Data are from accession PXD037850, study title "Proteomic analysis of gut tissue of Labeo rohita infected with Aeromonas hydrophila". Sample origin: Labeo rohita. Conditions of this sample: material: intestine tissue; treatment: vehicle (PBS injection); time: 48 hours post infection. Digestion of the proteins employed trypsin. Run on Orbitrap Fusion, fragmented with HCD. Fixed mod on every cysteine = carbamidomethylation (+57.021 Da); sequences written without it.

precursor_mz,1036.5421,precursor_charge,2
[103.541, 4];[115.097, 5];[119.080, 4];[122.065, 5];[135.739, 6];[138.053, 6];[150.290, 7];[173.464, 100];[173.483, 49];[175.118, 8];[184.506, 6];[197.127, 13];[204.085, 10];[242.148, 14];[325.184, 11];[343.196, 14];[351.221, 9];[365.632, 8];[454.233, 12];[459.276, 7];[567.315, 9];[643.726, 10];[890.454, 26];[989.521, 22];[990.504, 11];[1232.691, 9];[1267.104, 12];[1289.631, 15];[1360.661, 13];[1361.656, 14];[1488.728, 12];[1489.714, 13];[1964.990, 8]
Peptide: QLTQLQANWVSSEQALQK
Probability: 0.90
Mods: none | Elemental formula: C90H146N26O30 | Calculated monoisotopic mass: 2071.0698 Da | Cleavages seen: 7 of 17 | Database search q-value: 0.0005 | Measured neutral mass: 2071.070 Da | Order not shown by the fragments: Q1-L2, Q4-L5, N8-W9, S11-K18
What each peak is: 890.454 [y8], 989.521 [y9], 1289.631 [y11], 1360.661 [y12], 1488.728 [y13], 242.148 [b2], 343.196 [b3], 325.184 [b3-H2O], 454.233 [b4-NH3], 567.315 [b5-NH3], 1361.656 [y12 13C]